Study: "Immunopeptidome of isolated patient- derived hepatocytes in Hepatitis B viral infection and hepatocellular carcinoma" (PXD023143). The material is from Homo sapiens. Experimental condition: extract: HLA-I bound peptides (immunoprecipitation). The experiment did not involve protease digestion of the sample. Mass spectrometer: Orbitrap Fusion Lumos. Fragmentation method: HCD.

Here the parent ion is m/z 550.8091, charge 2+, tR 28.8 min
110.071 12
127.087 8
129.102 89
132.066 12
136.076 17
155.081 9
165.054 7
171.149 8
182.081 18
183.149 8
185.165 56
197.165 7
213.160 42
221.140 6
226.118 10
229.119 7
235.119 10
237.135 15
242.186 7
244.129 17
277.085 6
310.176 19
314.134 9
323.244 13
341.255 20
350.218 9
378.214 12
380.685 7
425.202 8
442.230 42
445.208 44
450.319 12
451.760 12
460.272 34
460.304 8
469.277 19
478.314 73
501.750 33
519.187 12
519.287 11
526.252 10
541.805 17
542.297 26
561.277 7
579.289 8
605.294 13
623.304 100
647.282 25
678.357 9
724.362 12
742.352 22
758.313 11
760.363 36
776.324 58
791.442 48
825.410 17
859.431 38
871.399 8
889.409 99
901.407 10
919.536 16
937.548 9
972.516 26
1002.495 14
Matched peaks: y5 (623.304), b4 (478.314), b7 (791.442), internal-PTDK (442.230), y7 (859.431), y6 (760.363), b8²⁺ (460.272), precursor-NH3²⁺ (542.297), y8 (972.516), y6-H2O (742.352), b3 (341.255), y2 (310.176), y1 (182.081), imm Y (136.076), precursor-H2O²⁺ (541.805), internal-DK (244.129), b8 (919.536), internal-VH (237.135), y5-H2O (605.294), b3-H2O (323.244), imm H (110.071), b8-NH3²⁺ (451.760), a4 (450.319), internal-HP (235.119), y4 (526.252), internal-LVH (350.218), internal-PTD (314.134), b4-H2O (460.304), y3 (425.202), b2 (242.186), y6²⁺ (380.685)
Best hit: KLVHPTDKY
Estimated confidence: 99%
Molecular formula: C51H81N13O14
Intensity explained: 51%
Bond coverage: 8 of 8
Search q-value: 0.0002
Protein match: Cytoplasmic FMR1-interacting protein 1 (CYFIP1, Q7L576)
Location: 415-423
Species: Homo sapiens
Measured neutral mass: 1099.604 Da
Residues whose order the peaks leave open: none
Probably co-isolated: VLIEKSHEM[Oxidation] (2+), giving b2 (213.160), y4 (519.187), y5 (647.282), y6 (776.324), y7 (889.409), y8 (1002.495)